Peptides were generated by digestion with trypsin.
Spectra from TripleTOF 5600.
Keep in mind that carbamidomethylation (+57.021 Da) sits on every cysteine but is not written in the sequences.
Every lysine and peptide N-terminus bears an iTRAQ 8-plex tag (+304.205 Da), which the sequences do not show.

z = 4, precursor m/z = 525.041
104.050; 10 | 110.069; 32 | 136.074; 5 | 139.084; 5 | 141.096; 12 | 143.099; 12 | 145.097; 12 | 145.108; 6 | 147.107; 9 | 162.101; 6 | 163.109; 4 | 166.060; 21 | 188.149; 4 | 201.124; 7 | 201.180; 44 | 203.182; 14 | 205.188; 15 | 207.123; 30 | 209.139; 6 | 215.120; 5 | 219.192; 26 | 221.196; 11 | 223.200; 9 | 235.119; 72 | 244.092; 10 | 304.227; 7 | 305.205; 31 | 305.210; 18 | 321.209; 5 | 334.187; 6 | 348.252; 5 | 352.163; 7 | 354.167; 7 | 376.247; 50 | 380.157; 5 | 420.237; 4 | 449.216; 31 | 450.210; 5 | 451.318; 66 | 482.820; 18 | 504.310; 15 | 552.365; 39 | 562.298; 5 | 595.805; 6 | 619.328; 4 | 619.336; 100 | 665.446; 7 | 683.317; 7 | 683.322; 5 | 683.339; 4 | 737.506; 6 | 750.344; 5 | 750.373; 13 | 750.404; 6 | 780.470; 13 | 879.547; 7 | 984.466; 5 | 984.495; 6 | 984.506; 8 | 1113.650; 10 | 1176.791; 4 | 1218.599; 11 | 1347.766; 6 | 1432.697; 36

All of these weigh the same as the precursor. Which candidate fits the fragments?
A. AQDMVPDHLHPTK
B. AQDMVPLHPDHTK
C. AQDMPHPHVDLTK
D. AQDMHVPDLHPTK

Result: C, AQDMPHPHVDLTK. Tally of matched b and y ions: 7 for A, 7 for B, 14 for C and 7 for D.

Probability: 99%
Identified fragments: 104.050 M immonium, 110.069 H immonium, 207.123 int(PH-28), 235.119 int(PH), 244.092 int(QD), 305.210 intact tag, 334.187 int(PHV), 348.252 a1, 352.163 int(HVD), 376.247 b1, 449.216 int(PHVD), 451.318 y1, 504.310 b2, 552.365 y2, 562.298 int(PHVDL), 619.336 b3, 665.446 y3, 683.322 int(PHPHVD), 750.373 b4, 780.470 y4, 879.547 y5, 984.495 b6, 1113.650 y7, 1218.599 b8, 1347.766 y9, 1432.697 b10